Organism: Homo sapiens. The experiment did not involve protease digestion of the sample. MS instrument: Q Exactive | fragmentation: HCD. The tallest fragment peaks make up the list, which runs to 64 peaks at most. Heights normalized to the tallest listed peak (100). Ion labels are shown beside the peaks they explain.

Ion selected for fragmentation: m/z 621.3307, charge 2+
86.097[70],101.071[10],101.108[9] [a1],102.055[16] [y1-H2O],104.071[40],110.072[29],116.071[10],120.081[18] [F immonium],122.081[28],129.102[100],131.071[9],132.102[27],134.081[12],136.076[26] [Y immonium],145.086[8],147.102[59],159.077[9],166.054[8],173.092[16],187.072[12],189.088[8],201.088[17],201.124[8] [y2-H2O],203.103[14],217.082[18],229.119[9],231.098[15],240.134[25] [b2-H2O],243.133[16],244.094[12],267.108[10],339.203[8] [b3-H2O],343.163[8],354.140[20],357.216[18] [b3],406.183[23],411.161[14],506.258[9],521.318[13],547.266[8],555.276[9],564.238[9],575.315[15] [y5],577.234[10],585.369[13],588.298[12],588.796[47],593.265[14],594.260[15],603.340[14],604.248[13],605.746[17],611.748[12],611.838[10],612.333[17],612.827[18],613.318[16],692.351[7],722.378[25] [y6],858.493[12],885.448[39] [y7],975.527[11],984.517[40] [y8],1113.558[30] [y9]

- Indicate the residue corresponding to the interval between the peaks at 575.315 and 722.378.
  Subtraction gives 147.063, which matches the residue mass of phenylalanine (F) (147.068).

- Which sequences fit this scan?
  KEVYFAERVT (near certain, 99%)

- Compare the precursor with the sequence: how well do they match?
  The computed m/z is 621.3299; the error is therefore +1.3 ppm.